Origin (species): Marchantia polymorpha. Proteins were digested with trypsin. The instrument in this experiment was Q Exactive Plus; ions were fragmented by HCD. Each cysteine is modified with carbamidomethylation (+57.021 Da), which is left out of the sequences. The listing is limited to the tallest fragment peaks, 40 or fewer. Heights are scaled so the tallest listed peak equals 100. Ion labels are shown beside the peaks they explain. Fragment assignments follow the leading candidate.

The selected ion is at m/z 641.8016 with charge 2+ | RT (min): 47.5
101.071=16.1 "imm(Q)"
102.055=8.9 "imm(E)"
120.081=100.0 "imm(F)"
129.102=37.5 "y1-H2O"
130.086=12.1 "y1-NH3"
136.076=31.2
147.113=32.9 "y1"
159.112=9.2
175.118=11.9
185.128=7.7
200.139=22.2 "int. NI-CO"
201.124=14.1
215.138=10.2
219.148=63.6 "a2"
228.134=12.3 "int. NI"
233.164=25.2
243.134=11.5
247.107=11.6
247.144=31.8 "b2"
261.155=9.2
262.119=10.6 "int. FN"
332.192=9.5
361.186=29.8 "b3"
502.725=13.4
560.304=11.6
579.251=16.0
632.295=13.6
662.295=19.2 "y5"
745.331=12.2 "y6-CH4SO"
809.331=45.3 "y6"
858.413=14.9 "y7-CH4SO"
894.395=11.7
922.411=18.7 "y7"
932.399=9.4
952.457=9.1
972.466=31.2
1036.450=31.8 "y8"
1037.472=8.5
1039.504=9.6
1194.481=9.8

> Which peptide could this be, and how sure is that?
* VFNIM[Oxidation]EEQEK (99%)

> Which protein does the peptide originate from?
Histidine--tRNA ligase, cytoplasmic (AXG93_3415s1320, A0A176WGV7), residues 886 to 895.

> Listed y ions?
y1, y5, y6, y7 and y8.

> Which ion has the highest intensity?
m/z 120.081 is assigned as imm(F), that is, the immonium ion of phenylalanine.

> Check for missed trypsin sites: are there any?
None present.